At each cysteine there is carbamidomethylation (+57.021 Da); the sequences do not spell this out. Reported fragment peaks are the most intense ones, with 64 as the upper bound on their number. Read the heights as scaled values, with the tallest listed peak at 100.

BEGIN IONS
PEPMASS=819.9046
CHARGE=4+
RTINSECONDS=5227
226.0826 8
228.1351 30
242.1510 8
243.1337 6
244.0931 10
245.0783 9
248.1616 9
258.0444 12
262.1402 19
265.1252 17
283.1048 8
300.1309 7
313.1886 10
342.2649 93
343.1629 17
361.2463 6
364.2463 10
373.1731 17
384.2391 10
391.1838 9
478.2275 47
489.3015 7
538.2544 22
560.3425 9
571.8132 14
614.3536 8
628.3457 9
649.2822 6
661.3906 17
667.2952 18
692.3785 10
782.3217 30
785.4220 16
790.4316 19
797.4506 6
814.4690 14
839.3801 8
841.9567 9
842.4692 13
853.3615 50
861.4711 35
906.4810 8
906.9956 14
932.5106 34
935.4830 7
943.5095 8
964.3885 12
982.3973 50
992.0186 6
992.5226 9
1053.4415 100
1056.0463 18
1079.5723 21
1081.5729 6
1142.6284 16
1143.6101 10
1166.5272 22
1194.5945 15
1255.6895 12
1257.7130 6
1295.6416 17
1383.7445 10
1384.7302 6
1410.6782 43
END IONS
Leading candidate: KKIEDSIEQAIQWLEGNQLAEADEFEDK, high
Precursor mass error: +1.8 ppm | Matched intensity: 49% | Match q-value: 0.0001 | Observed mass: 3275.589 Da | Order not shown by the fragments: K1-D5, S6-I7, Q9-A10, G16-N17, D27-K28
Fragment assignments: y9 1053.4415, y8 982.3973, y7 853.3615, y6 782.3217, y4 538.2544, y10 1166.5272, y2 262.1402, b18(2+) 1056.0463, y5 667.2952, y3-H2O 373.1731, b13(2+) 785.4220, b10(2+) 571.8132, b7 814.4690, b11 1255.6895, y8-H2O 964.3885, b12(2+) 692.3785, b12 1383.7445, internal QAI 313.1886, internal ED 245.0783, y3 391.1838, b11(2+) 628.3457, b17(2+) 13C 992.5226, b14(2+) 841.9567, b8 943.5095, b5 614.3536, internal IQ 242.1510, b15(2+) 906.4810, internal GNQ 300.1309, b7-NH3 797.4506, b17(2+) 992.0186, y5-H2O 649.2822, internal IE 243.1337

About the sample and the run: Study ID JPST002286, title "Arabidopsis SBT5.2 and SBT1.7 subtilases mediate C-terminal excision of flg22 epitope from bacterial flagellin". The sample: organism: Arabidopsis thaliana; strain: Columbia; material: submerged culture medium; genotype: wild type; medium: B5 liquid medium with 1% sucrose; extract: Lys-C/trypsin digest. enzyme=trypsin. Fragmentation was carried out by HCD, with Q Exactive as the instrument.